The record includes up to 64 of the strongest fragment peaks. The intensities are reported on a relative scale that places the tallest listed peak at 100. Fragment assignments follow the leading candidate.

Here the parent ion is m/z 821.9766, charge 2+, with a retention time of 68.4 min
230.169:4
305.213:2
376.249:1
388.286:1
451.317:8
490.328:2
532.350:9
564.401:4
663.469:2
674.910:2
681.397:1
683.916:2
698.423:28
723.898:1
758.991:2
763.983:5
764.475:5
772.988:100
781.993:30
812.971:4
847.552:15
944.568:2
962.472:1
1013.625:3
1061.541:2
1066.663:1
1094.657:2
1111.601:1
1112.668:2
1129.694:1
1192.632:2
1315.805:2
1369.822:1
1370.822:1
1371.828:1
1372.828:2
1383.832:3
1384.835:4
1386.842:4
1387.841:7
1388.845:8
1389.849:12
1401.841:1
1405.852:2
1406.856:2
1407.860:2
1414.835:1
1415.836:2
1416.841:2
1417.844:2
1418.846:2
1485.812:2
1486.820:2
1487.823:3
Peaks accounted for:
y(1)	451.317
y(2)	564.401
y(3)	663.469
y(5)	847.552
y(7)	1111.601
b(1)	376.249
b(2)	532.350
b(8)	1192.632
y(7)-H3PO4	1013.625
b(4)-H3PO4	698.423
b(6)-H2O	962.472
b(7)-H2O	1061.541
b(8)-H3PO4	1094.657
parent-H3PO4^2	772.988
parent-H2O^2	812.971
whole tag	305.213
Best hit: [TMTpro]-ARPS[Phospho]PSVIK[TMTpro]
Conf.: 0.98
Elemental formula: C58[13C]14H126N15[15N]4O21P; Theoretical neutral mass: 1641.9464 Da; Precursor mass error: -4.7 ppm; Bonds covered: 6 of 8; Observed mass: 1641.939 Da; Order taken from the database: P3-S4, P5-S6

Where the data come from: Sample details: fraction: 5. Digest: trypsin. Acquired with HCD fragmentation.